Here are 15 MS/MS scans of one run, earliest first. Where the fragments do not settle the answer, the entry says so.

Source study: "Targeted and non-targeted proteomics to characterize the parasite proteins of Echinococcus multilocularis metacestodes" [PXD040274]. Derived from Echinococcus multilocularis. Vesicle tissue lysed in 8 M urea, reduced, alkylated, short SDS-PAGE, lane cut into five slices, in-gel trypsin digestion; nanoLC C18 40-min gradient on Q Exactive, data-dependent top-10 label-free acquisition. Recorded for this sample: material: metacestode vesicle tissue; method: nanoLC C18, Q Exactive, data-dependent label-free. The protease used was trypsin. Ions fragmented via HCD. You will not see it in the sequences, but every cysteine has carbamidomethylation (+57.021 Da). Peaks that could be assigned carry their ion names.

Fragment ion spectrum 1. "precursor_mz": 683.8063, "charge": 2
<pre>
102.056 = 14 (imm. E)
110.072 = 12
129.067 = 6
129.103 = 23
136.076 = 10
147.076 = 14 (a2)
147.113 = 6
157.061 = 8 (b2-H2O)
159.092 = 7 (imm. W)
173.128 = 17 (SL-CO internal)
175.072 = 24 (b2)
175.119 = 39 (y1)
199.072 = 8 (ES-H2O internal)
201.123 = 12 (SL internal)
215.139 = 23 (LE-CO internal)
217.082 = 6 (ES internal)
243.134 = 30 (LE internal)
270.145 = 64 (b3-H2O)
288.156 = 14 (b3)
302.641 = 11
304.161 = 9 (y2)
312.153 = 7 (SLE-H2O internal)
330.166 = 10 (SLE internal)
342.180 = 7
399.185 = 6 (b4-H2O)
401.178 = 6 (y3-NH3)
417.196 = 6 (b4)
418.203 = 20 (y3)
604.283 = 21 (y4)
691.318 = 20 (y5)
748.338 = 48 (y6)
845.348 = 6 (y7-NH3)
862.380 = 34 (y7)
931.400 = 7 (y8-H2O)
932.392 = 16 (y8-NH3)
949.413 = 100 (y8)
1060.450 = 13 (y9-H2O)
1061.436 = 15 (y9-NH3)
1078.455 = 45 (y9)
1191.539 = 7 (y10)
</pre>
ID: SSLESNGSWNER picked at isotope +1
Assignment confidence: confident

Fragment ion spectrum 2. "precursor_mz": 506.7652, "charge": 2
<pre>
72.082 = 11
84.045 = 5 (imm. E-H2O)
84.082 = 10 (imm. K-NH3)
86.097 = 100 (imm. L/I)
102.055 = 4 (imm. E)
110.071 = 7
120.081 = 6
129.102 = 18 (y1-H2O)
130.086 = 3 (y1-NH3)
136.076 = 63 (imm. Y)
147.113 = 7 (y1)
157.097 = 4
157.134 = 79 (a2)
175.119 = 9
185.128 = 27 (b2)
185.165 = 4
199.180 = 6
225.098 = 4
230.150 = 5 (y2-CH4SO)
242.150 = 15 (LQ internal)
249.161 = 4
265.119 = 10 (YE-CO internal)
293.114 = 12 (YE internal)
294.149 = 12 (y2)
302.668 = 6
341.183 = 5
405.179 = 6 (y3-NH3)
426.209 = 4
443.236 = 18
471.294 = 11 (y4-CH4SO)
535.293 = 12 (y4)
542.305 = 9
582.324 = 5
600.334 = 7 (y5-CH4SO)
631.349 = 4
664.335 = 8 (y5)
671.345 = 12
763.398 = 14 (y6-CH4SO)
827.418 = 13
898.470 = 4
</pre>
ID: ALYELQM[Oxidation]K picked at isotope +1
Assignment confidence: confident

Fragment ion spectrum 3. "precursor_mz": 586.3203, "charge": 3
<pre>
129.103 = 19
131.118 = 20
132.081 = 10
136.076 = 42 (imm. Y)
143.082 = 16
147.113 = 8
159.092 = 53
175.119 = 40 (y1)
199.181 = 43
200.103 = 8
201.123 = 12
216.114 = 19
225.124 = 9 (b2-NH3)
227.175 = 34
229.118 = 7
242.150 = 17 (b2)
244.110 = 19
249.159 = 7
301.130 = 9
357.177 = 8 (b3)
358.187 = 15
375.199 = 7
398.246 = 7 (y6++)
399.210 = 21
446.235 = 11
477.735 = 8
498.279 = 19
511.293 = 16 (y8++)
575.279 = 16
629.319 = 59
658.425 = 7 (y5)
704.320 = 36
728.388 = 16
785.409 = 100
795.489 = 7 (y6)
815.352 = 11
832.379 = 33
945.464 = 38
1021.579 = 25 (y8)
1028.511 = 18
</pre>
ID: LQDIYTPEHKEILR picked at isotope +2
Assignment confidence: fairly confident

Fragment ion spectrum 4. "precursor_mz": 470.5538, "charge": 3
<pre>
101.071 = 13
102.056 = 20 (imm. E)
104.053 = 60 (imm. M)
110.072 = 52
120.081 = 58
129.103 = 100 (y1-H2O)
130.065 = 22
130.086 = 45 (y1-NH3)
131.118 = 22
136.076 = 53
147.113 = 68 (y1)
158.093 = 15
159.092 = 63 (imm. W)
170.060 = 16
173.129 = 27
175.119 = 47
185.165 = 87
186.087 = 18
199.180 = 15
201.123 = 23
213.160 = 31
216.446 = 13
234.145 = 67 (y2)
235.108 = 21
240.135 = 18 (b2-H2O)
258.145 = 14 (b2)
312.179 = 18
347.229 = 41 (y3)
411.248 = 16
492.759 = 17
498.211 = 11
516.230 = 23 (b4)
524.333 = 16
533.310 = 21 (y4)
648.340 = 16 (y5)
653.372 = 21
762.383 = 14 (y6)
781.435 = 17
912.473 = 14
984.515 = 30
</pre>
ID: KEEEMNDWLSK picked at isotope +1
Assignment confidence: confident

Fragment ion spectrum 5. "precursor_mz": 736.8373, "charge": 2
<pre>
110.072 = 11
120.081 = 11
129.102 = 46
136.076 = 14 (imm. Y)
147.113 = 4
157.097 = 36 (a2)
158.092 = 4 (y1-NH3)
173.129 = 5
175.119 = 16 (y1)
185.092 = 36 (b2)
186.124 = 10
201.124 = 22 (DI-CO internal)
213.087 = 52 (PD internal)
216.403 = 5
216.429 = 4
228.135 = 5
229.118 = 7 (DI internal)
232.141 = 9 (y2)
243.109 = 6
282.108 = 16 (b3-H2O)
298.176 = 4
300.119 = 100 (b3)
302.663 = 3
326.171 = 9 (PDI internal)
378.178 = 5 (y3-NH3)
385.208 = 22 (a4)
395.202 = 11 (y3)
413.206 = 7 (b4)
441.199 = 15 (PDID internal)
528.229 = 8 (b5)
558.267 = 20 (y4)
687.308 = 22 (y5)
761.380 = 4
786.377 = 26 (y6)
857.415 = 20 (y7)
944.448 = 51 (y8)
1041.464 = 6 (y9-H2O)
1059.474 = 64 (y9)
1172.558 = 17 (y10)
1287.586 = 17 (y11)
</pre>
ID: SPDIDSAVEYYGR picked at isotope +1
Assignment confidence: confident

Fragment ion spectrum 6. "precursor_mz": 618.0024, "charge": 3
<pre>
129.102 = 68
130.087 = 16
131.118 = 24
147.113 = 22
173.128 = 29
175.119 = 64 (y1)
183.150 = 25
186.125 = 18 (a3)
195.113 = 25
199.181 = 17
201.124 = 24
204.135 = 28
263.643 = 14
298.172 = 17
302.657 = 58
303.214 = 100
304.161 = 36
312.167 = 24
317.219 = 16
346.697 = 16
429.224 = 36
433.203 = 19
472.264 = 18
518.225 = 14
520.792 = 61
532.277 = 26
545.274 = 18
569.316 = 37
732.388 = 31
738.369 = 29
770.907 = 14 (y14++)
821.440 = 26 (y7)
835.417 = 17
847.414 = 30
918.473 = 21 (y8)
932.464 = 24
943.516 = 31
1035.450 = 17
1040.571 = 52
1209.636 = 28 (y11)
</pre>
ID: GGVPPPHPPPPPAMYLAR picked at isotope +1
Assignment confidence: leaning
Other possibilities: LPIVAATIYNSSFRDGK, doubtful
More than one sequence is compatible with the scan.

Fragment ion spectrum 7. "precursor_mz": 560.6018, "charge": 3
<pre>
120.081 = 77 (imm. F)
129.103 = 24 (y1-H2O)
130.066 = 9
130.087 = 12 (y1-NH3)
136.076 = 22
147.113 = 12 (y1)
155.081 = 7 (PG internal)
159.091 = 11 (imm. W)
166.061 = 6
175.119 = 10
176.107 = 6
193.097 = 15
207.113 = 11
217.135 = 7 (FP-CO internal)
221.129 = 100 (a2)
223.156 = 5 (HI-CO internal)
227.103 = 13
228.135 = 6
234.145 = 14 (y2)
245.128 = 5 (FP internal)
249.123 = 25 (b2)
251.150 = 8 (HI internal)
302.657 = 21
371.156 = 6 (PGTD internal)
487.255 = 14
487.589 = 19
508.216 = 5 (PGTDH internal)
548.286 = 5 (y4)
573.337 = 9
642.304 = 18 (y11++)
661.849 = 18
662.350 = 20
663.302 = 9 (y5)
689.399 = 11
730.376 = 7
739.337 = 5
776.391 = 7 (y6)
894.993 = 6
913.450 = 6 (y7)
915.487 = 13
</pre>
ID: TFFPGTDHIDQWSK picked at isotope +1
Assignment confidence: confident

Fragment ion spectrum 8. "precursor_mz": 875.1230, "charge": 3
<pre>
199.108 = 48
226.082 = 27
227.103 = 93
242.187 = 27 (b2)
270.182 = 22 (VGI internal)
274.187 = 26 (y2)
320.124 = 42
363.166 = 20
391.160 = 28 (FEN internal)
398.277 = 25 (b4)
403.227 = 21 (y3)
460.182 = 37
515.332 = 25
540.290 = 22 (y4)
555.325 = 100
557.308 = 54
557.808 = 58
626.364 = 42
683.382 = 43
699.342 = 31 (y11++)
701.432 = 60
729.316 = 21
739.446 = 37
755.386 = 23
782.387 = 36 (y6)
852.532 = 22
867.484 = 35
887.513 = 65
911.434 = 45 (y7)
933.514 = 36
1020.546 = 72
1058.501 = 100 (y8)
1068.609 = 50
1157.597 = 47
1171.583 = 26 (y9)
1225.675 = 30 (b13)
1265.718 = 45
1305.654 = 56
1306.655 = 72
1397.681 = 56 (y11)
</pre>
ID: IKVGIIGGSGLDDPEIFENQHEVR picked at isotope +1
Assignment confidence: fairly confident

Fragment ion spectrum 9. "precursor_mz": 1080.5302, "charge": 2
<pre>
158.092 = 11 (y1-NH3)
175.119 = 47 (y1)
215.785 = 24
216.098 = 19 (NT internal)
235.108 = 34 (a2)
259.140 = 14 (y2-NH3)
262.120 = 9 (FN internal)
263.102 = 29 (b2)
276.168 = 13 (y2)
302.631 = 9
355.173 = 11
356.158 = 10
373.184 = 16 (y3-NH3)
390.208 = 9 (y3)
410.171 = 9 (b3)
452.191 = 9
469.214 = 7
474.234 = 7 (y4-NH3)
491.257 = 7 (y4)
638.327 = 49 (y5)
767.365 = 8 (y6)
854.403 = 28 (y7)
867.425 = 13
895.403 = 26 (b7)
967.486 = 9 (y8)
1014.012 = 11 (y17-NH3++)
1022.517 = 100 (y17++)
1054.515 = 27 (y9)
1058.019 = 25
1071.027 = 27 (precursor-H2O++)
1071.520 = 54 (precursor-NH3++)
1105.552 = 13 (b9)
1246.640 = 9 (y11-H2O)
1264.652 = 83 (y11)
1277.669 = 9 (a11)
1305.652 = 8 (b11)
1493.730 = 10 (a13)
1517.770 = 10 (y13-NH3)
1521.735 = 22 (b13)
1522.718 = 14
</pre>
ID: DFFNTNRPISISEFTNTR picked at isotope +1
Assignment confidence: confident

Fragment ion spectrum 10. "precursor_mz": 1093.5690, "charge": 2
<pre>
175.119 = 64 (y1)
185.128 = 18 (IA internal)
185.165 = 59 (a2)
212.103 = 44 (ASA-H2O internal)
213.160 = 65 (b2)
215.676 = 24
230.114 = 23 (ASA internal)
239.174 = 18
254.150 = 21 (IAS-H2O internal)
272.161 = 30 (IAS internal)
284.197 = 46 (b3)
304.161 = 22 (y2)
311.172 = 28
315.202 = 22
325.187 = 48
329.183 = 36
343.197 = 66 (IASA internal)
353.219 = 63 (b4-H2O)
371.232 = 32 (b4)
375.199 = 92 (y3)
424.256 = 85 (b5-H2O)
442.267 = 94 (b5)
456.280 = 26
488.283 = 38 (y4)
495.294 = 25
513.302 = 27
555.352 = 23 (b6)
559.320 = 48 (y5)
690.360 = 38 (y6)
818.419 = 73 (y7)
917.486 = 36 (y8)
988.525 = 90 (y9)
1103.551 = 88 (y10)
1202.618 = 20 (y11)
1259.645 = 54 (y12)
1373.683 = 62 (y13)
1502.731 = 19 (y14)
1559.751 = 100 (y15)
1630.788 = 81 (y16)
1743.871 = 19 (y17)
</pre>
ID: VIASAIAGENGVDAVQMAIAER picked at isotope +1
Assignment confidence: confident

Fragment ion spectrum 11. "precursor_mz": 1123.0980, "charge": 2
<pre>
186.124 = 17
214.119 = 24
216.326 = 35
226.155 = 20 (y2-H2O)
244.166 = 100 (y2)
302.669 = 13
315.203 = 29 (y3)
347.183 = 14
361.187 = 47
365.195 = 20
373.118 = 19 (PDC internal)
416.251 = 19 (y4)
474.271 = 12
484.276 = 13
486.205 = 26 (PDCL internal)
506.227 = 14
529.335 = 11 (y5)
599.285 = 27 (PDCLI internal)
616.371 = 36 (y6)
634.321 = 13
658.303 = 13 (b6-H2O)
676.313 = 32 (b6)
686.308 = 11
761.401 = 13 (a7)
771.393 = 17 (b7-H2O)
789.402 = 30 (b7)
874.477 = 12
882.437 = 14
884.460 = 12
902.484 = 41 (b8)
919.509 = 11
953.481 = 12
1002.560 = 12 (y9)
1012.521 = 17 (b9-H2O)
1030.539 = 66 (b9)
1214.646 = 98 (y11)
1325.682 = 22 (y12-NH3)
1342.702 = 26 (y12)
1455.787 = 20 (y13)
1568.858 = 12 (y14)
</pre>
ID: KTETTDLLQPDCLISLTAPK picked at isotope +1
Assignment confidence: confident

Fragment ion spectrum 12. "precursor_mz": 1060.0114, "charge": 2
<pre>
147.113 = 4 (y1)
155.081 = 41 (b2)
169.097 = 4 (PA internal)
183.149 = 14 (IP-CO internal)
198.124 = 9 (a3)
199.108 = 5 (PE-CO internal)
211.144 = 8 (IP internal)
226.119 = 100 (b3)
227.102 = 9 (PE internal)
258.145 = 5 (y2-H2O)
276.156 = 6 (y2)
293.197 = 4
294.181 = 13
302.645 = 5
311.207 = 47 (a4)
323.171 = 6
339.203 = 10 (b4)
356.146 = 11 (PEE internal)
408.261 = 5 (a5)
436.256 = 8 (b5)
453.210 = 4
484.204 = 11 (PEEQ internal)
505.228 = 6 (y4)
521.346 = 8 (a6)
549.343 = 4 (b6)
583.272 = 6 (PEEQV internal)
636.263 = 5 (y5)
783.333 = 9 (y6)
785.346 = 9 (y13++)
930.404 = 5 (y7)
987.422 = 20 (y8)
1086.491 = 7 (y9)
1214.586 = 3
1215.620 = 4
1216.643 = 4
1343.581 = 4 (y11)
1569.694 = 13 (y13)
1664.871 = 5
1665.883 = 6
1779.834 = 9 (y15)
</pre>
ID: GPAIPLPEEQVGFFMNDEK picked at isotope +1
Assignment confidence: confident

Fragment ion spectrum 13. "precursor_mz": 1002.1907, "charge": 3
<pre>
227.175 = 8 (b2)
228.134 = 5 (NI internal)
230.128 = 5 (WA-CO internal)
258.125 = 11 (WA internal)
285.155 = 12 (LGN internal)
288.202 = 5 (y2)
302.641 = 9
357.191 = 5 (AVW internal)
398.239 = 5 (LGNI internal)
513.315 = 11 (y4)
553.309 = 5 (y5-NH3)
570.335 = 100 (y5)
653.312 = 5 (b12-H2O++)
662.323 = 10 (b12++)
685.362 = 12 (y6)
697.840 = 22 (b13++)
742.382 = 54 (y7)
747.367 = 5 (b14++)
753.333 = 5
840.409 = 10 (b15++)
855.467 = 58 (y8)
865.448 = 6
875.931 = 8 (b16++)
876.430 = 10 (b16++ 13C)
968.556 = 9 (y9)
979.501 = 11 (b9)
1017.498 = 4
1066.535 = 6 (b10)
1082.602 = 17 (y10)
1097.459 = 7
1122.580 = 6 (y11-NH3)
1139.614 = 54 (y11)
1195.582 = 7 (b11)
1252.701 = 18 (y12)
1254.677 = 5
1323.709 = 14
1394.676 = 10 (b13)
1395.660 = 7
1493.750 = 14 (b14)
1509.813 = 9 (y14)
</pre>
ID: LLSSPHMNVSEQAVWALGNIIGDGPQLR picked at isotope +2
Assignment confidence: confident

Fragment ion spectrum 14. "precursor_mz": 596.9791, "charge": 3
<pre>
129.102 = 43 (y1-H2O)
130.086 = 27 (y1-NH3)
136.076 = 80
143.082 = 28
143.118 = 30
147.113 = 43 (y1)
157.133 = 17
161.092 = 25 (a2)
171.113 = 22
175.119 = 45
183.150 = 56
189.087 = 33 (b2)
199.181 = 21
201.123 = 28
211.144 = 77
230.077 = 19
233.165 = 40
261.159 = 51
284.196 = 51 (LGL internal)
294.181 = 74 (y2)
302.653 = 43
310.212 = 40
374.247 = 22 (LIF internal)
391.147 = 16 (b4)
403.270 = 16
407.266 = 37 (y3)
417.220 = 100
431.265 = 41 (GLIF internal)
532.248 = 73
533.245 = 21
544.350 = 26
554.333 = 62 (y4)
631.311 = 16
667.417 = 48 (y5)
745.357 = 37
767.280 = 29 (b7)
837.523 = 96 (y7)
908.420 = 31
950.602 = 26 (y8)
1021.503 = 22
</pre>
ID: STDSFNDALGLIFLFK picked at isotope +1
Assignment confidence: confident

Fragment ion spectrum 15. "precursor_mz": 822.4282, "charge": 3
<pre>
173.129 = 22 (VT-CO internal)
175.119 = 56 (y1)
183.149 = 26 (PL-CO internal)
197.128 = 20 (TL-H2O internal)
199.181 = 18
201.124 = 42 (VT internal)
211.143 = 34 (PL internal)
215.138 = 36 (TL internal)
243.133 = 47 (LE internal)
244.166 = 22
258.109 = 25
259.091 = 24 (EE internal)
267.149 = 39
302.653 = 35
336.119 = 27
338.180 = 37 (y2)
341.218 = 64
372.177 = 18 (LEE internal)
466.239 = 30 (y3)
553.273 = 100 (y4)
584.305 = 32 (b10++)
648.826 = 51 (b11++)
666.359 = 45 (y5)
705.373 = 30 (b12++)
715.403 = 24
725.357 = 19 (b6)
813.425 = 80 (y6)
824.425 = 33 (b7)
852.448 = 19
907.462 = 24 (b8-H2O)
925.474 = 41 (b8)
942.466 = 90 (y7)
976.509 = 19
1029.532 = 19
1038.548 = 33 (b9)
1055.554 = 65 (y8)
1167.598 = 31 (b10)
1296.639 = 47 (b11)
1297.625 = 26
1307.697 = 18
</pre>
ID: NPLREDVTLEELLEFLSQYR picked at isotope +1
Assignment confidence: confident